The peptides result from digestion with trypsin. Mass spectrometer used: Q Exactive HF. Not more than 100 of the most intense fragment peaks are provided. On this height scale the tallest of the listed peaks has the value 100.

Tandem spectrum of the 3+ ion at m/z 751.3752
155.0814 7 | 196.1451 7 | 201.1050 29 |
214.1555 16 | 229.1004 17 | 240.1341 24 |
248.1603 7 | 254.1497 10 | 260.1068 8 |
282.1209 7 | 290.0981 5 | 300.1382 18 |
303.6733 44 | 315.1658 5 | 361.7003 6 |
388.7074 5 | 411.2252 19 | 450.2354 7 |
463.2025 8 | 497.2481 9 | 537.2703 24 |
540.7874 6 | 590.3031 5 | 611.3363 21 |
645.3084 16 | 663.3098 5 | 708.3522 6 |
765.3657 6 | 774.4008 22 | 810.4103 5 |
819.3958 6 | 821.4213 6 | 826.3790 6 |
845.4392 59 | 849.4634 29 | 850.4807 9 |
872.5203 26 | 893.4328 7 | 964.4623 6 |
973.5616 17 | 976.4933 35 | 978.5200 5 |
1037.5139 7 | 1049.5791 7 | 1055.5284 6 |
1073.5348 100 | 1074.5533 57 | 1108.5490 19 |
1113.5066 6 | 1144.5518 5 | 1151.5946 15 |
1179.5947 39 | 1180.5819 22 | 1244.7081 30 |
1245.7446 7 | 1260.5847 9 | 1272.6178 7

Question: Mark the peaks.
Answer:
y_2 +TK	248.1603
y_3 +Y	411.2252
y_5 +SL	611.3363
y_6 +Y	774.4008
y_7 +A	845.4392
y_8 +M	976.4933
y_9 +P	1073.5348
y_9 2+	537.2703
y_10 +A	1144.5518
y_12 +GA	1272.6178
b_5	497.2481
b_9	849.4634
b_11 +MG	1037.5139
b_12 +A	1108.5490
b_13 +A	1179.5947
b_13 2+	590.3031
y_9-H2O	1055.5284
y_21-NH3 2+	1074.5533
a_13	1151.5946
internal PG	155.0814
internal PM-CO	201.1050
internal PM	229.1004
internal AAP	240.1341
internal PGV	254.1497
internal MGA	260.1068
internal SGH	282.1209
internal APM	300.1382
internal PMAY	463.2025

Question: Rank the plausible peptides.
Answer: SKSGHPGVVMGAAPMAYSLYTK
Estimated confidence: near certain, 99%